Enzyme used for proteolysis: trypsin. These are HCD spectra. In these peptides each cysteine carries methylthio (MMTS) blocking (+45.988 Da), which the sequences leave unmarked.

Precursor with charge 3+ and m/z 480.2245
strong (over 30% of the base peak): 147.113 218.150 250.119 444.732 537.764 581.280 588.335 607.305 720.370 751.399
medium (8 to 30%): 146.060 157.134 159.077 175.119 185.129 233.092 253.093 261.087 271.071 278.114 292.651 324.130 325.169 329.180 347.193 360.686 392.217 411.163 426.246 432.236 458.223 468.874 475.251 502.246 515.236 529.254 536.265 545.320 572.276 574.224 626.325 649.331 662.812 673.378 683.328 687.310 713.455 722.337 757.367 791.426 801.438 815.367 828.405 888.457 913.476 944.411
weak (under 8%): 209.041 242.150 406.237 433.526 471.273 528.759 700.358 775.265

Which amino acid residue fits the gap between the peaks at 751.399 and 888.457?
Taking the difference yields 137.058, in agreement with histidine (H), residue mass 137.059.

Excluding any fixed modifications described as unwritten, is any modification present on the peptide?
No, there is none to report.

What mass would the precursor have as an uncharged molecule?
1437.652 Da; that is (m/z − 1.00728) times 3.

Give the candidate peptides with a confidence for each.
NYSADHYLQEAK
Confidence: very strong

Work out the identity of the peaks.
y1 at 147.113, SA internal at 159.077, y2 at 218.150, LQ internal at 242.150, a2 at 250.119, DH internal at 253.093, b2-NH3 at 261.087, b2 at 278.114, ADH internal at 324.130, y3-H2O at 329.180, y3 at 347.193, SADH internal at 411.163, y7++ at 444.732, y4-NH3 at 458.223, y4 at 475.251, y8++ at 502.246, y9-H2O++ at 528.759, y9-NH3++ at 529.254, y9++ at 537.764, y10-H2O++ at 572.276, y10++ at 581.280, y5 at 588.335, y11++ at 662.812, y6 at 751.399, y7 at 888.457

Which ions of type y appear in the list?
y1, y2, y3, y4, y5, y6, y7, y8, y9, y10 and y11.

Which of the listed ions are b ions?
b2.

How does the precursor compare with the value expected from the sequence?
The calculated m/z equals 480.2248; accordingly, the error equals -0.5 ppm.

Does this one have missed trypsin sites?
Zero.